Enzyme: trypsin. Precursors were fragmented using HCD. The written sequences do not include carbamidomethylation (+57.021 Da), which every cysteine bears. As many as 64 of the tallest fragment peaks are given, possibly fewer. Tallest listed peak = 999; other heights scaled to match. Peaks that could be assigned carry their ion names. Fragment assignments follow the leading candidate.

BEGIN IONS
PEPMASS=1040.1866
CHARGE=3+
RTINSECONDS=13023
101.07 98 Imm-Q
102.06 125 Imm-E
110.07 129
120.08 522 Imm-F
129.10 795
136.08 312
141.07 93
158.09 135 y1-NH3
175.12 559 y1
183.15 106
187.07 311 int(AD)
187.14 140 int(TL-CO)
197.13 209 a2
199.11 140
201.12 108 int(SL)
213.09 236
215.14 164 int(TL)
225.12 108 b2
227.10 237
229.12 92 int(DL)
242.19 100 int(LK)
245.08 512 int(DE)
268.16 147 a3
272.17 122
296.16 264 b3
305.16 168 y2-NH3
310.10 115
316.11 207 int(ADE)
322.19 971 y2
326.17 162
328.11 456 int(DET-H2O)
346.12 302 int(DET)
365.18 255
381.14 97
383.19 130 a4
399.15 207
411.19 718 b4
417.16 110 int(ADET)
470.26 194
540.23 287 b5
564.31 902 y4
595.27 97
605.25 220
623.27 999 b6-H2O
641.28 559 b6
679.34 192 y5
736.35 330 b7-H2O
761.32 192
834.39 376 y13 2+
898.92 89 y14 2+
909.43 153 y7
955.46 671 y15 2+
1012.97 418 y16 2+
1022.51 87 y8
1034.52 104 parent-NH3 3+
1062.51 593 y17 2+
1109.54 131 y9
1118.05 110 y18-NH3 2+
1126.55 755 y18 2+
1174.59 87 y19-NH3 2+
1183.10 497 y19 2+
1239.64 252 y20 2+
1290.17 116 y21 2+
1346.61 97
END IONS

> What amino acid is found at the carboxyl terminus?
Arginine [R].

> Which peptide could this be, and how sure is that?
[-17.0265]-QLADETLLKVDLENRCQSLTEDLEFR (high)